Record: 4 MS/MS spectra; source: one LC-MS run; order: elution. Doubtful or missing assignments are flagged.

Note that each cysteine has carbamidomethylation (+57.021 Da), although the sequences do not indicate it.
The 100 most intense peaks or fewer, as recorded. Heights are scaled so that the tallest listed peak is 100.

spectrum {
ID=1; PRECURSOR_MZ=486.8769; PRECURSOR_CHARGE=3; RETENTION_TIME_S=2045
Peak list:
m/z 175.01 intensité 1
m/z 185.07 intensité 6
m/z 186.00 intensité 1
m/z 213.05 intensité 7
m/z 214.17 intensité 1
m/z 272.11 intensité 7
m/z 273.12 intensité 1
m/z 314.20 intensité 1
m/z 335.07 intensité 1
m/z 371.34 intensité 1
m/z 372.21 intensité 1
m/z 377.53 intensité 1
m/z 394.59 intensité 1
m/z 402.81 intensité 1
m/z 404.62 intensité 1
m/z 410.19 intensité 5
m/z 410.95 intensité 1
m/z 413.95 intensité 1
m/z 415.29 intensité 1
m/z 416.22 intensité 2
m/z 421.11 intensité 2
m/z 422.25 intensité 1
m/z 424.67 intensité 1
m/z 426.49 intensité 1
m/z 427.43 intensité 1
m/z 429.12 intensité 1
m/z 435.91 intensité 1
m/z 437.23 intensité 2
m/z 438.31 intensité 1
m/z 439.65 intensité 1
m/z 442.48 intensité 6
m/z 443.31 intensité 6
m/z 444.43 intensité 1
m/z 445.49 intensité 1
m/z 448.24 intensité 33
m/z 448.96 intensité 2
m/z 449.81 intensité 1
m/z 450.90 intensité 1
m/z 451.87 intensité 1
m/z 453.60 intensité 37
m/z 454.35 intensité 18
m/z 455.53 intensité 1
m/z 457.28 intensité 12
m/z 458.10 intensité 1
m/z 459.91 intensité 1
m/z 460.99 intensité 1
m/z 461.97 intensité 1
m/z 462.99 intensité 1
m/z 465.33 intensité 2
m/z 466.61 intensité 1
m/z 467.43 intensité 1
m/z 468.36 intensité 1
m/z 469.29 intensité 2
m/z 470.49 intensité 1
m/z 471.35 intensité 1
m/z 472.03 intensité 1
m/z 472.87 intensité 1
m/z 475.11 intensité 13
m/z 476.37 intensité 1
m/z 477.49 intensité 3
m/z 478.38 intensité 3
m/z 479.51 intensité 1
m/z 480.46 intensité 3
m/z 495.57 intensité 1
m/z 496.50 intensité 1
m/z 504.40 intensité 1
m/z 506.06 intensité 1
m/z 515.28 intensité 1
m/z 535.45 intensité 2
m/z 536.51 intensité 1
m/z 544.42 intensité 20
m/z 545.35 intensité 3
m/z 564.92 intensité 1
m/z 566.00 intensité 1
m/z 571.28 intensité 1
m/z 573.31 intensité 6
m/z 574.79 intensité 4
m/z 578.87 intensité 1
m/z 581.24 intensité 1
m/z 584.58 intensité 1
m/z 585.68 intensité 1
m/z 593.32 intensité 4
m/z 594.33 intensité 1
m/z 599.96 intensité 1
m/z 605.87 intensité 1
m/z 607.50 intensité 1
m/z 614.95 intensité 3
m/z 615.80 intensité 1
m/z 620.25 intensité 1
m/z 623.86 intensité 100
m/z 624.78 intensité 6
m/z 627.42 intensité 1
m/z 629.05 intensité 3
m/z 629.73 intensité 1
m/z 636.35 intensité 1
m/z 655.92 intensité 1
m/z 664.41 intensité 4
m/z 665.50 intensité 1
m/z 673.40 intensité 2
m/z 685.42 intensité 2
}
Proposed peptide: LVTGDRNNS(+79.97)SCR
Certainty: good
Alternatives: LVTGDRNNSS(+79.97)CR (speculative)
Modified residues: phosphorylation on S9
Theoretical neutral mass: 1457.6082 Da
Protein's organism: Mus musculus
Stretches of unproven order: D5-R12
Interpreted peaks, taking the likeliest candidate: 544.42 y8^2; 573.31 y9^2; 623.86 y10^2; 673.40 y11^2; 213.05 b2; 574.79 y10-H3PO4^2; 185.07 a2; 454.35 parent-H3PO4^3

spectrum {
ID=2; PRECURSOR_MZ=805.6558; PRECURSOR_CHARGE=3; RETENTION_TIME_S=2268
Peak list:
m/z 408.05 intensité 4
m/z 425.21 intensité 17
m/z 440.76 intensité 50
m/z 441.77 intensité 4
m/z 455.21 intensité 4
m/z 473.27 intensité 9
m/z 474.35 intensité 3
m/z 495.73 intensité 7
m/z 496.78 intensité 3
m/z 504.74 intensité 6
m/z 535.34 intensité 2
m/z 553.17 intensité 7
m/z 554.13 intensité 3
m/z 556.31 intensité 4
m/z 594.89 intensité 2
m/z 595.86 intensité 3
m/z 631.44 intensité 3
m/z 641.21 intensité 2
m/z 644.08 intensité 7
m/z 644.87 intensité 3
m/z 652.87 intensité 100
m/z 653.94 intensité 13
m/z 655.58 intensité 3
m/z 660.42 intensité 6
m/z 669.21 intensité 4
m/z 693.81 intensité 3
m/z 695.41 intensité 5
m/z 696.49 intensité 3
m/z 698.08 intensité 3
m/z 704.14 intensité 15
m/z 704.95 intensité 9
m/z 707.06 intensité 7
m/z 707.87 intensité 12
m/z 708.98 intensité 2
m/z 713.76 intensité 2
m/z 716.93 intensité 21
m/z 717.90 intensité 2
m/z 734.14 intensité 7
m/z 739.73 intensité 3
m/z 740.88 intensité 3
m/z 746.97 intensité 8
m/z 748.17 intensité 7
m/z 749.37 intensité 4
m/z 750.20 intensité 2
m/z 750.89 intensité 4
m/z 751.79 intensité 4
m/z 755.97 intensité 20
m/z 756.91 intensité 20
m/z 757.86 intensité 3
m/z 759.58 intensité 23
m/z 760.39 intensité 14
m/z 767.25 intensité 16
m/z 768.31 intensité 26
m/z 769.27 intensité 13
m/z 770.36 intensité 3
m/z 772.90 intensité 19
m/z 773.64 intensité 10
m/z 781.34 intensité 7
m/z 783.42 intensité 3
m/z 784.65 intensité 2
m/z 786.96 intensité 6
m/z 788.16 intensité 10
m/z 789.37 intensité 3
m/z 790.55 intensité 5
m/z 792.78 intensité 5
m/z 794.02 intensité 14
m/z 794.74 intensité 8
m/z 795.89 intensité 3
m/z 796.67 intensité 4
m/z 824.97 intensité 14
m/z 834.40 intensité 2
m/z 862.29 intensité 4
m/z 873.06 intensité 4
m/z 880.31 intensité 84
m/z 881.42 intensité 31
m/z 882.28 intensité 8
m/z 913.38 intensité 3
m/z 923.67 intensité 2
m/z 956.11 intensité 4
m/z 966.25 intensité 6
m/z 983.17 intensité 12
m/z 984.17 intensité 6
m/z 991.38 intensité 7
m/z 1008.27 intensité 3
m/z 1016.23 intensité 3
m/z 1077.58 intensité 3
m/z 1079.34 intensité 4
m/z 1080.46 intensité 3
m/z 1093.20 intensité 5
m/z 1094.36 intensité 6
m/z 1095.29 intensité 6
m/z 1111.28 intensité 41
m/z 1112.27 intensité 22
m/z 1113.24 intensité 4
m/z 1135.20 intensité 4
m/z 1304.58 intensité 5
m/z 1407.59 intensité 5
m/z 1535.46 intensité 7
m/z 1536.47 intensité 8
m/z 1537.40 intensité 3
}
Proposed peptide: SEM(+15.99)CENSEQPQAQPET(+79.97)PTQK
Certainty: tentative
Alternatives: SEM(+15.99)CENSEQPQAQPETPT(+79.97)QK (tentative)
Protein's organism: Mus musculus
Interpreted peaks, taking the likeliest candidate: 473.27 y4; 880.31 y7; 440.76 y7^2; 1008.27 y8; 1079.34 y9; 1304.58 y11; 652.87 y11^2; 716.93 y12^2; 781.34 y13^2; 824.97 y14^2; 767.25 b6; 983.17 b8; 1111.28 b9; 1407.59 b12; 704.14 b12^2; 1535.46 b13; 768.31 b13^2; 455.21 y4-H2O; 556.31 y5-H3PO4; 862.29 y7-H2O; 707.87 y12-H2O^2; 966.25 b8-NH3; 474.35 y4 13C; 984.17 b8 13C; 1080.46 y9 13C; 1112.27 b9 13C; 1536.47 b13 13C

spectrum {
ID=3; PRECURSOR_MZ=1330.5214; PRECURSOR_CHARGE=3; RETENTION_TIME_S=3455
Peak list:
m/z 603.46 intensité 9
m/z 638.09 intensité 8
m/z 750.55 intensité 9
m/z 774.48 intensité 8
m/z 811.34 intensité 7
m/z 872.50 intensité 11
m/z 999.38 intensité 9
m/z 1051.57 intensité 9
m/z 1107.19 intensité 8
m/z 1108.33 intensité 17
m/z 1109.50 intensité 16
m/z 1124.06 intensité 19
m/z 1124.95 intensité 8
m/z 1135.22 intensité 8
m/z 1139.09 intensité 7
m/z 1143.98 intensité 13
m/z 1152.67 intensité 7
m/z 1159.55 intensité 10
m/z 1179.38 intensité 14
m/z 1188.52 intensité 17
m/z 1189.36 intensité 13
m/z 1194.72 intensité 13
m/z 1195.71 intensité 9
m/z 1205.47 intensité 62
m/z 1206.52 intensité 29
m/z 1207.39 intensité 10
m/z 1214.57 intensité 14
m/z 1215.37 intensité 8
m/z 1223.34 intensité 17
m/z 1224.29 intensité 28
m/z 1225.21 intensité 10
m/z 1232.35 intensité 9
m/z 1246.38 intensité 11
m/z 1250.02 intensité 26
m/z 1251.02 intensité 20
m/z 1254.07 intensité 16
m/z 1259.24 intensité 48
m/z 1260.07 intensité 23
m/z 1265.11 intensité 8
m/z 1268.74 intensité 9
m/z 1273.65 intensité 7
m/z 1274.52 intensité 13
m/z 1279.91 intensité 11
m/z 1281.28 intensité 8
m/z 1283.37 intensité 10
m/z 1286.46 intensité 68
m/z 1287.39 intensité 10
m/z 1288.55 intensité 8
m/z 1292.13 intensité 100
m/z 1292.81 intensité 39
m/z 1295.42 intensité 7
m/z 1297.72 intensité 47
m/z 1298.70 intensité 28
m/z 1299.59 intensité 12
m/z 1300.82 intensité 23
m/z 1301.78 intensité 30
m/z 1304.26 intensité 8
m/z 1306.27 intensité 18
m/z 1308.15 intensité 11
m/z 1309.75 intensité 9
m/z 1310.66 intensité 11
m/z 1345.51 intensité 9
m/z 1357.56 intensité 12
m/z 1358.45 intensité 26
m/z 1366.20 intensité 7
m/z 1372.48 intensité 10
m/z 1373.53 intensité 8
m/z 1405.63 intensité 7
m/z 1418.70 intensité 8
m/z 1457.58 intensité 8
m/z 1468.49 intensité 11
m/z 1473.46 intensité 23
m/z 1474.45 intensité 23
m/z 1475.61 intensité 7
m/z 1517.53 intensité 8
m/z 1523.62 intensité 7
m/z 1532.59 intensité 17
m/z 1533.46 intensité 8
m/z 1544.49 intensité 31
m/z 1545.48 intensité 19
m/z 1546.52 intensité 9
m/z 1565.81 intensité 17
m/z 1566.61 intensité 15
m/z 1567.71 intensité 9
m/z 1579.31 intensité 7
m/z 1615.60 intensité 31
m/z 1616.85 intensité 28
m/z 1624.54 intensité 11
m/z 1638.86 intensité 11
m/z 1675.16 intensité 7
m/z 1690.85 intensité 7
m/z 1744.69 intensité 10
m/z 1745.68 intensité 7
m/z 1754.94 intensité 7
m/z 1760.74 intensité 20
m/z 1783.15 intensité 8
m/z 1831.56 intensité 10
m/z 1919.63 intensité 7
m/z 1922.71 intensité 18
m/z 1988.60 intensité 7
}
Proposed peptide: EAQGQEGEEAEEGEEKEEEEGAAATS(+79.97)PPAEEAAS(+79.97)PEK
Certainty: good
Modified residues: phosphorylation on S26 and phosphorylation on S34
Theoretical neutral mass: 3988.5420 Da
Protein's organism: Mus musculus
Stretches of unproven order: E1-Q5, E6-E15, K16-E18, A24-T25, P28-K37
Interpreted peaks: 1108.33 y10; 1205.47 y11; 1372.48 y12; 1544.49 y14; 1615.60 y15; 872.50 y17^2; 1194.72 y22^2; 1159.55 y32^3; 1988.60 b18; 1124.06 b20^2; 1152.67 b21^2; 1223.34 b23^2; 1309.75 b25^2; 1517.53 y15-H3PO4; 1214.57 b23-H2O^2; 1250.02 b24-H2O^2 or y23-H2O^2; 1259.24 y23^2 or b24^2; 1274.52 y12-H3PO4 or y24-H3PO4^2; 1473.46 y13 or b14; 1297.72 parent-H3PO4^3; 1206.52 y11 13C; 1373.53 y12 13C; 1545.48 y14 13C

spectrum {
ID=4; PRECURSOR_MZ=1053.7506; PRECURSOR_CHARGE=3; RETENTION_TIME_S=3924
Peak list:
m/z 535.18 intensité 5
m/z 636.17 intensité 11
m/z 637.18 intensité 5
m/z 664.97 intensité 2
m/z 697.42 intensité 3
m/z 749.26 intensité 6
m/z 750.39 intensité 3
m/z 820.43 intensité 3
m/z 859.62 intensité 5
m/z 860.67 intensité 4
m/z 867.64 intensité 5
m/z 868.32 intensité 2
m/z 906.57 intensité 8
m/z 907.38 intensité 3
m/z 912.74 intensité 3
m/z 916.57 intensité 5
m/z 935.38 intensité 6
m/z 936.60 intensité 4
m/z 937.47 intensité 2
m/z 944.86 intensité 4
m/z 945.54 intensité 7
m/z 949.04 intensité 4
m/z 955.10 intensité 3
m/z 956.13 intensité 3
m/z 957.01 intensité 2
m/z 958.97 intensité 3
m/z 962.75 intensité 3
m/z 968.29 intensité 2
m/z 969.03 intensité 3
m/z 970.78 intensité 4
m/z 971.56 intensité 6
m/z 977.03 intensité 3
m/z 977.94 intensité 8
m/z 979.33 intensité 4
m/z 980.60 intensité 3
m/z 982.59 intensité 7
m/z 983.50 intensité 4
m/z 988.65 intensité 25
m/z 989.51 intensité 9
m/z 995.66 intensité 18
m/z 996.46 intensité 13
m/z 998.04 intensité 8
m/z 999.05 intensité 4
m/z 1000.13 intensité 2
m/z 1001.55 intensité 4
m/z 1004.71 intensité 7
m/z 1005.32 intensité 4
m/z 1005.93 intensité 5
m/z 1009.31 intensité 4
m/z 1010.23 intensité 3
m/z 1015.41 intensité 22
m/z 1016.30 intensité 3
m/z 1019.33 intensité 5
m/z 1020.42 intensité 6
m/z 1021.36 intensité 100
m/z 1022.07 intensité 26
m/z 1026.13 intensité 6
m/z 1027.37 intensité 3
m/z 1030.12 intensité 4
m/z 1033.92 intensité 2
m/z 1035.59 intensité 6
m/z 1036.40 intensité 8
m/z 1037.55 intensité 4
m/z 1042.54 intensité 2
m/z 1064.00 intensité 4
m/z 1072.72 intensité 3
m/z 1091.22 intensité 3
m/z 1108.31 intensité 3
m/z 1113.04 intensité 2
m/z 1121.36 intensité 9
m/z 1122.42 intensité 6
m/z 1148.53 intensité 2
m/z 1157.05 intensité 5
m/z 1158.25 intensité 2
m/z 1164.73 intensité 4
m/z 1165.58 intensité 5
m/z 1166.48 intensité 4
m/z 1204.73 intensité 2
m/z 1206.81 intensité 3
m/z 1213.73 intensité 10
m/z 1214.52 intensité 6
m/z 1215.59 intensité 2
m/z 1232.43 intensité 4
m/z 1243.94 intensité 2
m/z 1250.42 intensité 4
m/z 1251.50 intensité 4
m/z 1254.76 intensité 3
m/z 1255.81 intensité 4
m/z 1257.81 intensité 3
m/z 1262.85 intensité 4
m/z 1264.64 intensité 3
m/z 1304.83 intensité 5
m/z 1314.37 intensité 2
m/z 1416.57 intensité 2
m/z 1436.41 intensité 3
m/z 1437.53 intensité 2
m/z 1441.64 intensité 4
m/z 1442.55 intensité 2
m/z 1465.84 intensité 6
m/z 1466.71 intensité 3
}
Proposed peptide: ASAPEKLS(+79.97)DGEYIS(+79.97)DGEEGEDAITGDTDK
Certainty: tentative
Alternatives: AS(+79.97)APEKLSDGEYIS(+79.97)DGEEGEDAITGDTDK (speculative)
Protein's organism: Mus musculus
Interpreted peaks, taking the likeliest candidate: 535.18 y5; 636.17 y6; 749.26 y7; 935.38 y9; 1121.36 y11; 1250.42 y12; 998.04 y18^2; 979.33 b9; 1036.40 b10; 970.78 b18-H3PO4^2; 1064.00 b20-H3PO4^2; 1157.05 b22-H3PO4^2; 1213.73 b23-H3PO4^2; 1021.36 parent-H3PO4^3; 637.18 y6 13C; 750.39 y7 13C; 1037.55 b10 13C; 1122.42 y11 13C; 1251.50 y12 13C

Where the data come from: Taxon: Mus musculus. Recorded for this sample: material: hippocampus; time: 9 months of age; extract: TiO2-enriched phosphopeptides. Enzyme: trypsin. The spectra come from LTQ Orbitrap Elite, and fragmentation was by CID. Low-resolution MS/MS; allow 0.5 m/z on fragment masses.